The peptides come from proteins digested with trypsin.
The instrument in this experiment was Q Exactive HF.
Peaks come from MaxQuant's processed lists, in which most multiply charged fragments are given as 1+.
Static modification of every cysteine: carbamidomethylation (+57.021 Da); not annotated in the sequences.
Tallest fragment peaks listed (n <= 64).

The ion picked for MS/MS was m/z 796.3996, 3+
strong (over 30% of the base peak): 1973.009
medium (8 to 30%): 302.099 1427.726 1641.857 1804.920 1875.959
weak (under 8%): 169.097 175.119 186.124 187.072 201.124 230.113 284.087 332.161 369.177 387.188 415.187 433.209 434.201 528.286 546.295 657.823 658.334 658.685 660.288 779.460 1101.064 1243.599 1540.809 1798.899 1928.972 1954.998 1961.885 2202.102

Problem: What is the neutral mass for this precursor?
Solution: 2386.177 Da = 3 × (m/z − 1.00728).

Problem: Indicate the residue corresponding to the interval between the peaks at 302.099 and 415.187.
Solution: The peaks are 113.088 apart, matching leucine or isoleucine (L/I) with residue mass 113.084.

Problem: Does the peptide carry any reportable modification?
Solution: No, there is none to report.

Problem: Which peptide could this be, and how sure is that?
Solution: GEDIPAYTLIATQTPRPESGDR - 0.99

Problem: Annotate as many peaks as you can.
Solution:
ion	m/z
internal PA	169.097
y1	175.119
b2	187.072
internal TQ	230.113
b3-H2O	284.087
b3	302.099
internal PAY	332.161
a4	387.188
b4	415.187
internal PAYT	433.209
y4	434.201
internal PAYTL	546.295
y12^2	657.823
y20^2	1101.064
y11	1243.599
y13	1427.726
y14	1540.809
y15	1641.857
y16	1804.920
y17	1875.959
y18-H2O	1954.998
y18	1973.009

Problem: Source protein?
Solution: Ran guanine nucleotide release factor (BJF96_g9036, A0A2J8CSL4), residues 98 to 119.

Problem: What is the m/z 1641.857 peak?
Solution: At m/z 1641.857: y15, corresponding to the last 15 residues (TLIATQTPRPESGDR), charge 1+.

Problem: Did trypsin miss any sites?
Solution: The peptide contains none.